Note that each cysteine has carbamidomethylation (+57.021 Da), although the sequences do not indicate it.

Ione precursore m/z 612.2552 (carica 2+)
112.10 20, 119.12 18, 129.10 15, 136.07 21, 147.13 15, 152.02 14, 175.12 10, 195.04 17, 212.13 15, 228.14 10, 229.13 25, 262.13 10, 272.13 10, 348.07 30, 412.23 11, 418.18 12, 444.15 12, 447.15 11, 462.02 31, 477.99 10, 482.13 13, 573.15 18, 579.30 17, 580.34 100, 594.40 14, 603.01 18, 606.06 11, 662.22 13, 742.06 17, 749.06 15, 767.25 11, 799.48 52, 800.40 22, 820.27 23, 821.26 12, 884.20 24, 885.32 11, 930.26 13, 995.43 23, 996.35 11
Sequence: RDPEEDGMM[+15.9949]K, 0.85; RDPEEDGM[+15.9949]MK, 0.10
PTMs: oxidation on M9; Calculated mass: 1222.4958 Da; Mass error: +0.0 ppm; Matched intensity: 23%; Bonds covered: 5 of 9; From protein: Cohesin subunit SA-2 (STAG2, Q8N3U4); Taxon: Homo sapiens
Fragment annotation (first sequence):
m/z 129.10: a1 or y1-H2O
m/z 147.13: y1
m/z 272.13: b2
m/z 482.13: y4
m/z 603.01: precursor-H2O 2+
m/z 742.06: b6
m/z 799.48: b7
m/z 800.40: b7 13C
m/z 930.26: b8

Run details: Organism(s): Homo sapiens. Experimental condition: treatment: Myc-Trap pull-down (bait ONECUT2-myc); extract: Myc-Trap immunoprecipitate, in-gel tryptic digest. Digestion was done with trypsin. Tandem mass spectra were obtained on Orbitrap Fusion Lumos. The fragment scans are low resolution (about ±0.5 m/z).